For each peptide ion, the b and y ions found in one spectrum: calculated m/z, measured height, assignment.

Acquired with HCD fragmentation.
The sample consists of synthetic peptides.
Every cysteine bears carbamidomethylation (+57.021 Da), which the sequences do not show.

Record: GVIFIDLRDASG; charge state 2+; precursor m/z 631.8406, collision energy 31
157.097 16 b2
163.071 13 y2
270.181 58 b3
417.250 19 b4
423.719 1 y8²⁺
497.254 4 y9²⁺
505.237 11 y5
530.334 2 b5
553.796 2 y10²⁺
618.321 57 y6
645.361 3 b6
733.348 80 y7
846.432 76 y8
914.546 3 b8
993.500 100 y9
1029.573 4 b9
1100.610 6 b10
1106.584 16 y10

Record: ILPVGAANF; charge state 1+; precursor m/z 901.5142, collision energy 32
166.086 3 y1
227.175 36 b2
280.129 31 y2
324.228 27 b3
351.166 12 y3
422.203 9 y4
423.297 3 b4
479.225 15 y5
480.318 7 b5
551.355 15 b6
578.293 7 y6
622.392 9 b7
675.346 100 y7
788.430 6 y8

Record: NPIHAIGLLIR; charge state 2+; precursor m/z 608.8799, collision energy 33
175.119 11 y1
212.103 12 b2
288.203 3 y2
325.187 30 b3
401.287 3 y3
446.790 52 y8²⁺
462.246 9 b4
503.332 5 y9²⁺
514.371 3 y4
533.283 7 b5
551.858 12 y10²⁺
571.393 22 y5
646.367 3 b6
684.477 34 y6
755.514 66 y7
816.473 1 b8
892.573 100 y8
929.557 2 b9
1005.657 13 y9

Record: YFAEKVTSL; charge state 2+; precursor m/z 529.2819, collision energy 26
132.102 9 y1
219.134 15 y2
311.139 48 b2
320.182 3 y3
382.176 7 b3
419.250 1 y4
447.750 6 y8²⁺
463.735 1 b8²⁺
511.219 2 b4
547.345 9 y5
639.314 1 b5
676.388 17 y6
738.382 4 b6
747.425 100 y7
839.430 7 b7
894.493 18 y8
926.462 4 b8

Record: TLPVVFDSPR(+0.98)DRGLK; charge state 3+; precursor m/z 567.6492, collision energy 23
215.139 17 b2
465.262 6 y8²⁺
596.309 8 y10²⁺
645.844 22 y11²⁺
695.378 5 y12²⁺
743.904 100 y13²⁺

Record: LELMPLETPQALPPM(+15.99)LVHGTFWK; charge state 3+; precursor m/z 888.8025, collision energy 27
147.113 1 y1
243.134 64 b2
333.192 3 y2
356.218 100 b3
388.198 1 y6²⁺
480.261 2 y3
487.258 12 b4
584.311 3 b5
616.318 3 y10²⁺
638.330 5 y5
664.845 51 y11²⁺
697.395 2 b6
721.387 5 y12²⁺
756.905 1 y13²⁺
775.389 8 y6
826.438 3 b7
869.461 31 y15²⁺
874.457 2 y7
919.985 12 y16²⁺
927.486 4 b8
984.506 5 y17²⁺
987.541 1 y8
1041.048 2 y18²⁺
1089.574 89 y19²⁺
1093.073 1 b20²⁺
1155.095 8 y20²⁺
1211.637 6 y21²⁺
1223.634 3 b11
1231.629 6 y10
1328.682 54 y11
1336.718 3 b12
1441.766 4 y12
1512.803 2 y13
1737.915 4 y15

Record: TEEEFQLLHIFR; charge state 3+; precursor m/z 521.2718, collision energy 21
231.098 53 b2
286.669 2 y4²⁺
322.187 2 y2
343.211 2 y5²⁺
360.140 5 b3
399.753 3 y6²⁺
435.271 2 y3
463.782 4 y7²⁺
489.183 2 b4
537.316 17 y8²⁺
572.330 6 y4
601.838 18 y9²⁺
666.359 100 y10²⁺
685.414 2 y5
730.880 9 y11²⁺
798.498 1 y6

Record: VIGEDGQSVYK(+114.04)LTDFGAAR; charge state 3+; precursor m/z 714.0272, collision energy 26
175.119 3 y1
213.160 22 b2
246.156 2 y2
270.181 3 b3
317.193 1 y3
374.215 8 y4
399.224 2 b4
514.251 1 b5
521.283 16 y5
546.793 6 y9²⁺
628.325 8 y10²⁺
636.310 17 y6
677.859 1 y11²⁺
699.331 2 b7
721.375 5 y12²⁺
737.358 33 y7
785.405 1 y13²⁺
813.915 9 y14²⁺
850.442 24 y8
871.429 11 y15²⁺
885.431 3 b9
935.950 4 y16²⁺
964.461 100 y17²⁺
1021.003 9 y18²⁺
1048.495 2 b10
1092.580 9 y9
1255.643 15 y10
1354.711 3 y11
1441.743 5 y12

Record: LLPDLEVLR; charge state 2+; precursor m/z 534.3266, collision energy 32
175.119 4 y1
227.175 11 b2
288.203 3 y2
387.271 8 y3
421.243 100 y7²⁺
477.785 2 y8²⁺
516.314 12 y4
629.398 30 y5
744.425 25 y6
841.478 54 y7